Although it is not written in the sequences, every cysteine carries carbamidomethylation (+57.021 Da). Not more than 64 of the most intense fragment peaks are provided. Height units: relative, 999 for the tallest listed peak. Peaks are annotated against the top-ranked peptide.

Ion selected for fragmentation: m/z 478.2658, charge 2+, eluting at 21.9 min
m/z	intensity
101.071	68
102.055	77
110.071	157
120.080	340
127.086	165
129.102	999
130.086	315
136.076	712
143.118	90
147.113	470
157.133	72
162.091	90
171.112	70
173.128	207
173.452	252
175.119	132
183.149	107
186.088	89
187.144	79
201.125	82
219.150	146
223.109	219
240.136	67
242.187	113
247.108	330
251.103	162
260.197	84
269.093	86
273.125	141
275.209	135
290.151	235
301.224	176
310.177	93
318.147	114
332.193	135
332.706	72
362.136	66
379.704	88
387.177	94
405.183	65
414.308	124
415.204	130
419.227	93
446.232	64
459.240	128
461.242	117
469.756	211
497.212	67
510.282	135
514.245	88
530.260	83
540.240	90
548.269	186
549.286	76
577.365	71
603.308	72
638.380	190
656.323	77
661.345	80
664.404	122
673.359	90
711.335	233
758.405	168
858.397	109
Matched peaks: nothing assigned
Suggested sequence: no reliable match

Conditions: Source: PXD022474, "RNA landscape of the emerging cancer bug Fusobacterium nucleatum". The sample is from Fusobacterium nucleatum subsp. nucleatum ATCC 23726. Recorded for this sample: strain: ATCC 23726. The digest was prepared with trypsin. The measurements used Orbitrap Fusion as the mass spectrometer and HCD for fragmentation.